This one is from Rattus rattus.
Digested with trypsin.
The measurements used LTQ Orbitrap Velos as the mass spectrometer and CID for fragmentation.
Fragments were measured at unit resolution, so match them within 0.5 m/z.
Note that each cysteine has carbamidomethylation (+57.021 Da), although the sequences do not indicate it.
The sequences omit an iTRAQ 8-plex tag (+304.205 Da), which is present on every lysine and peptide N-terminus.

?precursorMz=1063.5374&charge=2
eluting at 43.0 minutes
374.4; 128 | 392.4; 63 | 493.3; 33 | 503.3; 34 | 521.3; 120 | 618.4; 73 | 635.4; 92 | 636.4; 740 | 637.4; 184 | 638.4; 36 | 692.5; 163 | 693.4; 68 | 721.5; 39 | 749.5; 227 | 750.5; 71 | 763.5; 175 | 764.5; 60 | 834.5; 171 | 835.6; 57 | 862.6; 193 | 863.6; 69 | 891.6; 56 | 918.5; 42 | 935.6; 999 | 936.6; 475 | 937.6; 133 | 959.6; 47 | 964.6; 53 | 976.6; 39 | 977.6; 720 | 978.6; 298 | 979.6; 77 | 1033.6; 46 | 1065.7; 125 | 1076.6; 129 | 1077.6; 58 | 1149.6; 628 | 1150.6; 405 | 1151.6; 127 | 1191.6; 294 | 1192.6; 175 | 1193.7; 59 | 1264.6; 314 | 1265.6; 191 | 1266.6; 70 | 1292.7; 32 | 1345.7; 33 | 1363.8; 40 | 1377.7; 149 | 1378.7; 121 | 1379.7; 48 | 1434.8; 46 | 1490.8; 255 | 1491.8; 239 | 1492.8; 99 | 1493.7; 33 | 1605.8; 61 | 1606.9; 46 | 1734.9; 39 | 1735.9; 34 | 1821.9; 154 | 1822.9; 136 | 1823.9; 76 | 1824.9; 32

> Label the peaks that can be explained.
635.4 = y5; 692.5 = y6 +G; 763.5 = y7 +A; 834.5 = y8 +A; 935.6 = y9 +T; 1149.6 = y11 +VD; 1264.6 = y12 +D; 1377.7 = y13 +L; 1490.8 = y14 +L; 1605.8 = y15 +D; 1734.9 = y16 +E; 392.4 = b1 +S; 521.3 = b2 +E; 636.4 = b3 +D; 749.5 = b4 +L; 862.6 = b5 +L; 977.6 = b6 +D; 1076.6 = b7 +V; 1191.6 = b8 +D; 1292.7 = b9 +T; 1363.8 = b10 +A; 1434.8 = b11 +A; 1823.9 = b15; 918.5 = y9-NH3; 1033.6 = y10-NH3; 503.3 = b2-H2O; 959.6 = b6-H2O; 1345.7 = b10-H2O; 493.3 = a2; 721.5 = a4; 637.4 = b3 iso1; 693.4 = y6 iso1; 750.5 = b4 iso1; 764.5 = y7 iso1; 835.6 = y8 iso1; 863.6 = b5 iso1; 936.6 = y9 iso1; 978.6 = b6 iso1; 1077.6 = b7 iso1; 1150.6 = y11 iso1; 1192.6 = b8 iso1; 1265.6 = y12 iso1; 1378.7 = y13 iso1; 1606.9 = y15 iso1; 1735.9 = y16 iso1; 1824.9 = b15 iso1

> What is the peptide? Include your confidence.
1. SEDLLDVDTAAGGFQQR - secure

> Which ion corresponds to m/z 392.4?
m/z 392.4, ion b1, the first residue (S), charge 1+.